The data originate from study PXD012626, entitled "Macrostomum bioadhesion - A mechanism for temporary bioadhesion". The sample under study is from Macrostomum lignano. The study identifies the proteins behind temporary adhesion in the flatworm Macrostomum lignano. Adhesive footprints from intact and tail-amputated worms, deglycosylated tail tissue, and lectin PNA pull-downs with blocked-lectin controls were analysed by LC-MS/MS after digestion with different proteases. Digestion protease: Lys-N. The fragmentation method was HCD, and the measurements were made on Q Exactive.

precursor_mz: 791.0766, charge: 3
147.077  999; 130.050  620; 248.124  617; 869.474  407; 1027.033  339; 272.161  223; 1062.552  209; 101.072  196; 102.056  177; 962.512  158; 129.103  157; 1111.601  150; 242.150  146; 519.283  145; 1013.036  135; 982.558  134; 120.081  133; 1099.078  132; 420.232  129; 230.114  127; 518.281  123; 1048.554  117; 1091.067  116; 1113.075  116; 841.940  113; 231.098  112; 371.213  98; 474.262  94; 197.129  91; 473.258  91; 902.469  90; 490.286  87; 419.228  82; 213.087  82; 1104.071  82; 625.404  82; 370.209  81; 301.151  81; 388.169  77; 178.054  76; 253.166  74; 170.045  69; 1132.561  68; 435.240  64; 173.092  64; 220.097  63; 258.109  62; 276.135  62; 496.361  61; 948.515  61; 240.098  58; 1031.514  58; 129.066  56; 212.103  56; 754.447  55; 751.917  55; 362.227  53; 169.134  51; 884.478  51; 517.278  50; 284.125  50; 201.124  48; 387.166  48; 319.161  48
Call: IRLIEEDLEQTEGRLQEATQ, 99%
Precursor error: +2.2 ppm; Explained intensity: 65%; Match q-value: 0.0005; Measured neutral mass: 2370.208 Da; Termini: one end was not made by the enzyme
Explained peaks: immonium Q at 101.072; immonium E at 102.056; y1-H2O at 129.066; y1-NH3 at 130.050; y1 at 147.077; internal-AT at 173.092; y2-H2O at 230.114; y2-NH3 at 231.098; internal-EQ-H2O at 240.098; internal-LQ at 242.150; y2 at 248.124; b2-NH3 at 253.166; internal-EQ at 258.109; y3-H2O at 301.151; y3 at 319.161; b7^2 at 435.240; b4 at 496.361; b5 at 625.404; b6 at 754.447; b14^2 at 841.940; b7 at 869.474; y8 at 902.469; b16^2 at 962.512; b8 at 982.558; b17^2 at 1027.033; y9 at 1031.514; b18^2 at 1062.552; b19-H2O^2 at 1104.071; b9 at 1111.601; b19^2 at 1113.075; y10 at 1132.561